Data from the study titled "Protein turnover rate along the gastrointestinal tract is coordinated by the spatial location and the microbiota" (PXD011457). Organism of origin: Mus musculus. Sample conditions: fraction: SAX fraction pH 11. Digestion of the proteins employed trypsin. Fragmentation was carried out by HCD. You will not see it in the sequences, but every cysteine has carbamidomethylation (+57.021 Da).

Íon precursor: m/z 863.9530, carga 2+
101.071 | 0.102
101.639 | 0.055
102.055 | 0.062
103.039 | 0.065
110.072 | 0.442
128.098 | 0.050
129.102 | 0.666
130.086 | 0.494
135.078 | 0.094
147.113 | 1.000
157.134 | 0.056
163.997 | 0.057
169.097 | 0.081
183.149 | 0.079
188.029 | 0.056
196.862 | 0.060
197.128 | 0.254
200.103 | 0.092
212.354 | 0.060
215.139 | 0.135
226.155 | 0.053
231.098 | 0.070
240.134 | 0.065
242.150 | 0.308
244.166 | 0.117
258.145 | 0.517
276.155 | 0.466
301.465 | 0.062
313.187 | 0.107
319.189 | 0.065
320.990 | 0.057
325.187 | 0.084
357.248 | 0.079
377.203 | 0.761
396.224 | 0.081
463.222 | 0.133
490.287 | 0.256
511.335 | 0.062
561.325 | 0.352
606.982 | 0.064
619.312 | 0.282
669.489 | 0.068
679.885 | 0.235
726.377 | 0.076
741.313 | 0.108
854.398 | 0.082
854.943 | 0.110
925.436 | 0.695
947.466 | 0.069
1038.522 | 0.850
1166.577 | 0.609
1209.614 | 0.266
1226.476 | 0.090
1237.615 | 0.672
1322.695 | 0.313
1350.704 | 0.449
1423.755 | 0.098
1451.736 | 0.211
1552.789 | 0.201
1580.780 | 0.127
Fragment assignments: 147.113 [y1] | 276.155 [y2] | 377.203 [y3] | 490.287 [y4] | 561.325 [y5] | 679.885 [y12++] | 741.313 [b7] | 854.398 [b8] | 925.436 [b9] | 463.222 [b9++] | 1038.522 [b10] | 1166.577 [b11] | 1237.615 [b12] | 619.312 [b12++] | 1350.704 [b13] | 1451.736 [b14] | 726.377 [b14++] | 1580.780 [b15] | 129.102 [y1-H2O] | 130.086 [y1-NH3] | 258.145 [y2-H2O] | 1209.614 [a12] | 1423.755 [a14] | 1552.789 [a15] | 854.943 [prec-H2O++] | 197.128 [int LT-H2O] | 200.103 [int QA] | 215.139 [int LT] | 231.098 [int TE] | 242.150 [int LQ] | 313.187 [int ALQ] | 101.071 [imm. Q] | 102.055 [imm. E]
What it could be: {"[Gln->pyro-Glu]-QAADSERLALQALTEK": "secure, 99%"}
Mods: cyclisation to pyroglutamate on the N-terminus
Chemical formula: C73H123N21O27
Precursor error: +1.0 ppm
Explained intensity: 81%
Backbone bonds with an ion: 10 of 15
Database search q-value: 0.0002
Observed mass: 1725.891 Da